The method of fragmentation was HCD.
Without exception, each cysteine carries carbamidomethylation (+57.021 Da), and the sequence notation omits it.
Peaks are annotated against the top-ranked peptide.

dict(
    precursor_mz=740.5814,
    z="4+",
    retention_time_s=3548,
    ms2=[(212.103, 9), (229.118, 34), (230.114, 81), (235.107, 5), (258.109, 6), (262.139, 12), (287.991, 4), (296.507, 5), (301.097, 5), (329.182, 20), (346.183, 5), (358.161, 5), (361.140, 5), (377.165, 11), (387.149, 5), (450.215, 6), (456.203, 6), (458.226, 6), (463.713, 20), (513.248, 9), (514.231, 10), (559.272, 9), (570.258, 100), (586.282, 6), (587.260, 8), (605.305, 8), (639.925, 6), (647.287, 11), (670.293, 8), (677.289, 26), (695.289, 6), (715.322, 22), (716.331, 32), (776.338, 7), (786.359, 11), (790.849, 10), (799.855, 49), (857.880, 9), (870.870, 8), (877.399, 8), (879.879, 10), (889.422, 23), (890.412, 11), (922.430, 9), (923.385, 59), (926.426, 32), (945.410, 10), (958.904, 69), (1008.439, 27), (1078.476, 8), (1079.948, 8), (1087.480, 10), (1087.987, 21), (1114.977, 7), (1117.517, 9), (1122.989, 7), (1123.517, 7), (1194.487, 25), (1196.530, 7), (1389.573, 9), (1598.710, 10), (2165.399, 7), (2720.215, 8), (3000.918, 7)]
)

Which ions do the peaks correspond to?
212.103 b2-H2O, 229.118 int. VE, 230.114 b2, 258.109 int. EQ, 262.139 y2, 329.182 b3, 358.161 int. VEE, 377.165 y3, 387.149 int. EEQ, 458.226 b4, 514.231 y4, 559.272 a5, 587.260 b5, 677.289 y5, 715.322 b6, 786.359 b7, 790.849 y14-H2O 2+, 799.855 y14 2+, 870.870 y15-H2O 2+, 877.399 y7, 879.879 y15 2+, 923.385 y16 2+, 926.426 b9-H2O, 958.904 y17 2+, 1008.439 y18 2+, 1078.476 y20-H2O 2+, 1087.480 y20 2+, 1087.987 y20 2+ isotope, 1122.989 y21 2+, 1194.487 y10, 1598.710 y14

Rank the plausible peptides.
TQVEEQAGTVASCPLGHSDDTVYHDDK (99%)

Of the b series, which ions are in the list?
b2, b3, b4, b5, b6 and b7.

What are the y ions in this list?
y2, y3, y4, y5, y7, y10, y14, y15, y16, y17, y18, y20 and y21.

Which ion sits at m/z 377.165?
The ion y3 accounts for m/z 377.165: the last 3 residues (DDK), charge 1+.

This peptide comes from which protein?
Leucine-rich repeat flightless-interacting protein 1 (LRRFIP1, Q32MZ4), residues 429 to 455.